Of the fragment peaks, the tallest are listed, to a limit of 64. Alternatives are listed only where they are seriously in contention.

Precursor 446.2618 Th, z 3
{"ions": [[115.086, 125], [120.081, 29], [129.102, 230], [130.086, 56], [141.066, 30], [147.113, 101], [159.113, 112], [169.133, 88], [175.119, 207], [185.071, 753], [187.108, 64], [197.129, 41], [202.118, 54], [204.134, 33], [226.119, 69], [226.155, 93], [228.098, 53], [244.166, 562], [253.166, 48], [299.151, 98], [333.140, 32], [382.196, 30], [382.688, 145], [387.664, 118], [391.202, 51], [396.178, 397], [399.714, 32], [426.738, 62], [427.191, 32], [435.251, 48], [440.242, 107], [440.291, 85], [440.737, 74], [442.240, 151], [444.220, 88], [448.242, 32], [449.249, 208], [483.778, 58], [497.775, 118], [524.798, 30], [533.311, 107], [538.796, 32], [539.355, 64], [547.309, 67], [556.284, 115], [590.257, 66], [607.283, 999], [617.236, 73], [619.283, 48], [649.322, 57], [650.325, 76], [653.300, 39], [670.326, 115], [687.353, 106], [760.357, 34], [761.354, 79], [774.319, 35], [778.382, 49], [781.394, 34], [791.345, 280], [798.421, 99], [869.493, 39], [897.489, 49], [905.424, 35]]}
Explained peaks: y1 +K (147.113); y2 +P (244.166); y4 +PV (440.291); y5 +V (539.355); b4 (442.240); b5 +N (556.284); b6 +N (670.326); b7 +K (798.421); b7++ (399.714); b8 +V (897.489); b8++ (449.249); b9++ +P (497.775); b10++ +V (547.309); y1-H2O (129.102); y1-NH3 (130.086); y2-H2O (226.155); b2-NH3 (253.166); b6-NH3 (653.300); b7-NH3 (781.394); b7-NH3++ (391.202); b8-H2O++ (440.242); b8-NH3++ (440.737); b10-NH3++ (538.796); a8 (869.493)
Likeliest peptide: LRGN[Deamidated]NNKVPVPK - 95%
Modified residues: deamidation on N4
Theoretical neutral mass: 1335.7623 Da
Mass error: +1.0 ppm
Bond coverage: 8 of 11
Organism: Pisum sativum
Precursor neutral mass: 1335.764 Da

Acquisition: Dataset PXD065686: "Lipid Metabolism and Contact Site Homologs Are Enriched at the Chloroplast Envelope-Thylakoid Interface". The origin of the sample is Lathyrus oleraceus. Sample details: material: chloroplast membrane fraction; extract: sucrose gradient membrane fraction, in-gel tryptic digest. For digestion, trypsin was used. For these measurements the instrument was Orbitrap Eclipse.